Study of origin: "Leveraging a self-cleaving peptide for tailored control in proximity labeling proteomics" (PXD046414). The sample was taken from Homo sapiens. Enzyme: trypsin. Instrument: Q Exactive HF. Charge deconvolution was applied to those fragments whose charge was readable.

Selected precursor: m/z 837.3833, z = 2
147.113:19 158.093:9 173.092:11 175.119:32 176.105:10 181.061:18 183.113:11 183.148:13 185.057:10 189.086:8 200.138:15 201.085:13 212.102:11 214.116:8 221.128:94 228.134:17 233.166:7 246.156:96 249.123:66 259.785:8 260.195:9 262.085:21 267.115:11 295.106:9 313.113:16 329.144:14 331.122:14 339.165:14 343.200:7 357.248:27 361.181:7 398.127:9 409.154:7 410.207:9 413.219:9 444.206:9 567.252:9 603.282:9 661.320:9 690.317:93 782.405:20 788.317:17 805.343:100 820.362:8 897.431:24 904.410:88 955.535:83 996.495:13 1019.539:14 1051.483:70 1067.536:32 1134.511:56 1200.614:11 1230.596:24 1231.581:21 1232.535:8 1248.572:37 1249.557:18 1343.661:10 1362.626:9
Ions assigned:
y_1 +R	175.119
y_2 +A	246.156
y_3 +D	361.181
y_5 +NQ	603.282
y_6 +S	690.317
y_7 +D	805.343
y_8 +V	904.410
y_9 +F	1051.483
b_2 +TF	249.123
y_1-NH3	158.093
y_7-NH3	788.317
y_10-CH4SO	1134.511
a_2	221.128
internal LN-CO	200.138
internal LN	228.134
internal NM(+15.99)	262.085
internal NM(+15.99)F	409.154
Best match: TFLNM(+15.99)FVDSNQDAR 99%
PTMs: oxidation on M5; Chemical formula: C71H108N20O25S; Calculated mass: 1672.7515 Da; Mass error: +0.3 ppm; Share of listed intensity explained: 55%; Organism: Homo sapiens; Precursor neutral mass: 1672.752 Da